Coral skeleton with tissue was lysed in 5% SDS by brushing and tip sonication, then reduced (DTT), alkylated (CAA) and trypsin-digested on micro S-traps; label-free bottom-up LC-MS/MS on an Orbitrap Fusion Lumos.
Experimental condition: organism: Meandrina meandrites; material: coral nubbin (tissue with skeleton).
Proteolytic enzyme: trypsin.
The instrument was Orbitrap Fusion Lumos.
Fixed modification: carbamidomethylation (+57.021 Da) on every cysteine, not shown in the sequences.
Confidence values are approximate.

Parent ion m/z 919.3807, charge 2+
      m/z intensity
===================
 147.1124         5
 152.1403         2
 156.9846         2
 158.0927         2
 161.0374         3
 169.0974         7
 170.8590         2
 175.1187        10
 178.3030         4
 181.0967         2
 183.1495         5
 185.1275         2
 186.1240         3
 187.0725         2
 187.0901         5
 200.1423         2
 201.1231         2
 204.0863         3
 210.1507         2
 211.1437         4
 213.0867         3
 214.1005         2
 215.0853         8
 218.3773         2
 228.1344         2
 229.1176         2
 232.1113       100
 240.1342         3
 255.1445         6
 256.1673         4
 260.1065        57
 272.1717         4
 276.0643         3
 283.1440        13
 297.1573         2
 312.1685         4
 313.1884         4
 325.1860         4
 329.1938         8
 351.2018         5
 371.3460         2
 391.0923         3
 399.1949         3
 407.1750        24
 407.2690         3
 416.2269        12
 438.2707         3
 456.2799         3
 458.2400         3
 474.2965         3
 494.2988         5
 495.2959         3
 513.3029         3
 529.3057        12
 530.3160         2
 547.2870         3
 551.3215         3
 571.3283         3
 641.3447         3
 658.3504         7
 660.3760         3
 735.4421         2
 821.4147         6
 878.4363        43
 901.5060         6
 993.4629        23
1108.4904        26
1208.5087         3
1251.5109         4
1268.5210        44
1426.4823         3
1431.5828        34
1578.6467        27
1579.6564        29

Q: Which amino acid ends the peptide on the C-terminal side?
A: Arginine, written R.

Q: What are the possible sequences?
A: CVFYCDDGYELSGPR
Est. probability: 0.99
Also possible: none close

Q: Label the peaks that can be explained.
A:
175.1187: y1
272.1717: y2
329.1938: y3
416.2269: y4
529.3057: y5
658.3504: y6
821.4147: y7
878.4363: y8
993.4629: y9
1108.4904: y10
1268.5210: y11
1431.5828: y12
1578.6467: y13
260.1065: b2
407.1750: b3
158.0927: y1-NH3
255.1445: y2-NH3
312.1685: y3-NH3
399.1949: y4-NH3
232.1113: a2
201.1231: int. LS
276.0643: int. CD
391.0923: int. CDD
1579.6564: y13 isotope

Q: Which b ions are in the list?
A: b2 and b3.

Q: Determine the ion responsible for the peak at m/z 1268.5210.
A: The m/z 1268.5210 peak is y11, meaning the last 11 residues (CDDGYELSGPR), charge 1+.

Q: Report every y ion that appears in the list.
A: y1, y2, y3, y4, y5, y6, y7, y8, y9, y10, y11, y12 and y13.

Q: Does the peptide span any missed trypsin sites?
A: The peptide contains none.